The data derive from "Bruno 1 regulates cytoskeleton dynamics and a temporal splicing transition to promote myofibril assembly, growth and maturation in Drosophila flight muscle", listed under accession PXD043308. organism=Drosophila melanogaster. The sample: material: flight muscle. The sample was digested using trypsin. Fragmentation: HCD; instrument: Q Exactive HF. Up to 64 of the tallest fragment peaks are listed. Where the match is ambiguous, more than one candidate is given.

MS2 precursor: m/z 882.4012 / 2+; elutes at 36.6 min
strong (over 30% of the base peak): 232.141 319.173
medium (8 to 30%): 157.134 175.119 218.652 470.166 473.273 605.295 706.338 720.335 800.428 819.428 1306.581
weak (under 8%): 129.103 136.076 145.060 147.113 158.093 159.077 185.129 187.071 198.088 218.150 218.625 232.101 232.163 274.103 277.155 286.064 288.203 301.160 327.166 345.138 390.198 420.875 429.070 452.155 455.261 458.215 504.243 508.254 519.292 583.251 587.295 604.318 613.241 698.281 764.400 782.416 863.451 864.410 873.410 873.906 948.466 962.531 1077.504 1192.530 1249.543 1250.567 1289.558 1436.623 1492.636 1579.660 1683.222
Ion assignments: 147.113 [y1 +K]; 218.150 [y2 +A]; 390.198 [y4 +GD]; 504.243 [y5 +N]; 605.295 [y6 +T]; 706.338 [y7 +T]; 819.428 [y8 +L]; 948.466 [y9 +E]; 1077.504 [y10 +E]; 1192.530 [y11 +D]; 1249.543 [y12 +G]; 1306.581 [y13 +G]; 1492.636 [y15 +GE]; 1579.660 [y16 +S]; 185.129 [b2 +IA]; 129.103 [y1-18]; 1289.558 [y13-17]; 157.134 [a2]; 873.410 [precursor-18^2]; 274.103 [int(SGE)]; 345.138 [int(ASGE)]; 873.906 [precursor-18^2 13C]
Putative peptide: IASGEGGDEELTTNGDAK
Reliability: very strong, 99%
Modified residues: none
Elemental formula: C70H114N20O33
Mass error: +1.2 ppm
Bonds covered: 14 of 17
Protein: Methionine aminopeptidase 2 (und, O61540)
Measured neutral mass: 1762.788 Da
Stretches of unproven order: I1-A2, G4-E5, G15-D16